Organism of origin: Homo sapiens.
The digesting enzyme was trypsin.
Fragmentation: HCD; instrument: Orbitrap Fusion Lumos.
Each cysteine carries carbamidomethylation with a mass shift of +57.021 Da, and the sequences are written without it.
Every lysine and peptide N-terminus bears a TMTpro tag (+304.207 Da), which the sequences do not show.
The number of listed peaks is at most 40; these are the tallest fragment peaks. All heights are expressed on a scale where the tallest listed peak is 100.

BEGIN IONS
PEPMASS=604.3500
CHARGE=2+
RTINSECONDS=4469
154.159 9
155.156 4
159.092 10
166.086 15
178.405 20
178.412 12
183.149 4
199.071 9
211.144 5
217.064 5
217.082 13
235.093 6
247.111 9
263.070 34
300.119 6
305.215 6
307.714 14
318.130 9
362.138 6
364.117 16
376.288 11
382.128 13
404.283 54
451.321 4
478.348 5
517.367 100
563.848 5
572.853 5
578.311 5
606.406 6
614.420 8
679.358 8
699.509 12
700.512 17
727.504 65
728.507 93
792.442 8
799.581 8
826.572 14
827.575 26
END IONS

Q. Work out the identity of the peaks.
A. int. LP-28 (183.149), int. LP (211.144), y2-18 (217.082), y2 (235.093), int. VM(+15.99) (247.111), int. M(+15.99)D (263.070), whole tag (305.215), y3-64 (318.130), int. VM(+15.99)D (362.138), y3-18 (364.117), a1 (376.288), y3 (382.128), b1 (404.283), b2 (517.367), b3 (614.420), a4 (699.509), b4 (727.504), b5 (826.572)

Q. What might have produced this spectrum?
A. VLPLVM(+15.99)DT (99%)

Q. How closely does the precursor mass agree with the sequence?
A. Calculated m/z 604.3500 implies an error of 0.0 ppm.

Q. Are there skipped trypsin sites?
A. No missed sites.

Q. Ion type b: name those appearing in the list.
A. b1, b2, b3, b4 and b5.

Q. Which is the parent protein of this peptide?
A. Chitobiosyldiphosphodolichol beta-mannosyltransferase (ALG1, Q9BT22), residues 457 to 464.